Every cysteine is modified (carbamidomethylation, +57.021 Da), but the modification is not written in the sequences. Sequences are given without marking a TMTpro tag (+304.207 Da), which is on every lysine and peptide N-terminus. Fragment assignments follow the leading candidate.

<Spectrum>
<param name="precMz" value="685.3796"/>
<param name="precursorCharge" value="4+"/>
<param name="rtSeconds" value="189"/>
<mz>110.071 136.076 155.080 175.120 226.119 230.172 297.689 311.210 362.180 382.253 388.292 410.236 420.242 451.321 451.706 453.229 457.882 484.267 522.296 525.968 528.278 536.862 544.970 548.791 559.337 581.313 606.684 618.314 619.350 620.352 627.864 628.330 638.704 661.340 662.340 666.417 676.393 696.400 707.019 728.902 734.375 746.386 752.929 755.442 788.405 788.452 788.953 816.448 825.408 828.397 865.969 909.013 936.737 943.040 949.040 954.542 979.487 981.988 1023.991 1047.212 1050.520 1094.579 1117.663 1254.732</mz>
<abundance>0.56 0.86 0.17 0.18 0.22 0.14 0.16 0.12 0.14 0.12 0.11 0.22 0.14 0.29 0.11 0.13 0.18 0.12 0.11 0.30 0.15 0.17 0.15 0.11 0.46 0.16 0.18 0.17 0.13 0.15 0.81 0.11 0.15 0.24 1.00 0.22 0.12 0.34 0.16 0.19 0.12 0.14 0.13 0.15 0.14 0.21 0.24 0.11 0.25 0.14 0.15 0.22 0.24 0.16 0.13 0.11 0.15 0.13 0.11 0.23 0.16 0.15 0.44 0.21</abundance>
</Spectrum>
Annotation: 175.12 is y1 +R, 1117.66 is y7, 559.34 is y7++, 1254.73 is y8 +H, 627.86 is y8++, 696.40 is y9++ +H, 752.93 is y10++ +I, 788.45 is y11++ +A, 525.97 is y11+++, 909.01 is y14++ +GAI, 638.70 is y15+++ +P, 420.24 is b1 +D, 662.34 is b3 +QN, 825.41 is b4 +Y, 979.49 is b6 +PG, 1050.52 is b7 +A, 619.35 is y8-NH3++, 949.04 is y15-NH3++, 734.38 is b11-NH3++, 155.08 is int(PG), 226.12 is int(PGA), 110.07 is H immonium, 136.08 is Y immonium, 788.95 is y11++ iso1
Best candidate: DQNYPGAIAIHHPNVAEKR
Reliability: 0.99
Modifications: only the fixed ones
Calculated mass: 2737.4909 Da
Error: -0.6 ppm
Matched intensity: 55%
Backbone bonds with an ion: 12 of 18
Protein's organism: Achromobacter lyticus
Measured neutral mass: 2737.489 Da
Order taken from the database: Q2-N3, P13-K18

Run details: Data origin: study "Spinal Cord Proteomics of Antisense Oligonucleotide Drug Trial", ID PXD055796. Sample organism: Homo sapiens. Recorded for this sample: run type: fraction series; material: spinal cord tissue; extract: high-pH reversed-phase peptide fraction; fraction: 87. Digested with trypsin. How were the spectra acquired? On Orbitrap Astral, using HCD.